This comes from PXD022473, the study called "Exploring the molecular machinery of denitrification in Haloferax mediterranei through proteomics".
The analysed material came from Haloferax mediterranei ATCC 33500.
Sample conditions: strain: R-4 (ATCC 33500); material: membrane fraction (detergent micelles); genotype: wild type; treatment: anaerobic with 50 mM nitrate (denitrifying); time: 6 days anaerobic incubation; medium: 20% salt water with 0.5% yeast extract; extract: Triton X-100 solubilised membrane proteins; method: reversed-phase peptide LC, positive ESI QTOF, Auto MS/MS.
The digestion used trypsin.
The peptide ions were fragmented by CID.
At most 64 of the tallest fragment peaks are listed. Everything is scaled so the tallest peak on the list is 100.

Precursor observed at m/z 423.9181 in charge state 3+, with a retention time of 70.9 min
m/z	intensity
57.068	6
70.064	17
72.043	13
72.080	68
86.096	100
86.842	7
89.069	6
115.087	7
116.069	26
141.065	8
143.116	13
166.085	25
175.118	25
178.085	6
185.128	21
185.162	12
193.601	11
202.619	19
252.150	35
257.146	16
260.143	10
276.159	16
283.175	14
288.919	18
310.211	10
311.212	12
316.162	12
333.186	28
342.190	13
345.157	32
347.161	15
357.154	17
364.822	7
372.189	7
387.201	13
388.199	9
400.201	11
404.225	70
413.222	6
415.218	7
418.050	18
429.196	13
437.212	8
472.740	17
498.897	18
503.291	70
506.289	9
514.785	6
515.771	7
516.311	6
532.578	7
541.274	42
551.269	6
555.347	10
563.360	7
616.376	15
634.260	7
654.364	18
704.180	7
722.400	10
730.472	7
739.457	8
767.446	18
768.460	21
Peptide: IAC(cam)PVLLVAGTR - 0.99
Formula: C56H100N16O15S
Precursor error: +3.9 ppm
Matched intensity: 55%
Bond coverage: 8 of 11
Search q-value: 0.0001
Observed mass: 1268.732 Da
Stretches of unproven order: I1-A2, P4-V5, G10-T11
Peak annotations:
175.12  y1
333.19  y3
404.23  y4
202.62  y4 2+
503.29  y5
252.15  y5 2+
616.38  y6
185.13  b2
345.16  b3
541.27  b5
654.36  b6
767.45  b7
316.16  y3-NH3
387.20  y4-NH3
310.21  internal PVL
70.06  imm P
72.08  imm V
86.10  imm L/I